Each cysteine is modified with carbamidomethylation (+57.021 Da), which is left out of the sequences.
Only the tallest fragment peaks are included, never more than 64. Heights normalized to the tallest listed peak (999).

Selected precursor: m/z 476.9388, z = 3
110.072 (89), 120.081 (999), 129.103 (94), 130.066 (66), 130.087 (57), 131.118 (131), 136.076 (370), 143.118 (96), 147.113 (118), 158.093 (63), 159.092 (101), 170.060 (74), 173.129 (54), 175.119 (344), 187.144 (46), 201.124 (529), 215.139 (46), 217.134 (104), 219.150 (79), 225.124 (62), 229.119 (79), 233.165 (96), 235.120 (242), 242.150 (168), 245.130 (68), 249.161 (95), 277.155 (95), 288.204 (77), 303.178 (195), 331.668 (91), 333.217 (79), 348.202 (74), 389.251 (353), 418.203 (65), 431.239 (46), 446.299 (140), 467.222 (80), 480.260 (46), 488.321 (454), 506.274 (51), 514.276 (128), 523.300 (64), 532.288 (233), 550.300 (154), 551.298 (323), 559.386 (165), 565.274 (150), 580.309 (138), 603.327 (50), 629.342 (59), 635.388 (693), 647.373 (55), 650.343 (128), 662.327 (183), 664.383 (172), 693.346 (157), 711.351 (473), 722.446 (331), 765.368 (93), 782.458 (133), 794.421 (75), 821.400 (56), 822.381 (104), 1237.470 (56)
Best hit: PHITTPFFVTLR
Conf.: 99%
Calculated monoisotopic mass: 1427.7925 Da | Intensity explained: 40% | Bond coverage: 9 of 11 | Protein: Uncharacterized protein (Tb08.26E13.134, Q57X30) | Location: 2-13 | Order not shown by the fragments: P1-H2
Fragment assignments: 120.081 immonium F | 635.388 y5 | 488.321 y4 | 389.251 y3 | 175.119 y1 | 235.120 b2 | 532.288 b5-H2O | 550.300 b5 | 782.458 y6 | 110.072 immonium H | 288.204 y2 | 794.421 b7 | 348.202 b3 | 158.093 y1-NH3 | 629.342 b6-H2O | 431.239 b4-H2O

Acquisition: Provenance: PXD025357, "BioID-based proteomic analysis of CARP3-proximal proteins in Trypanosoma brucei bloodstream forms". The sample comes from Trypanosoma brucei. Sample conditions: material: cells; time: bloodstream form. Digestion was done with trypsin. Recorded on Q Exactive. Where isotope peaks gave a fragment's charge, it was converted to its singly charged m/z.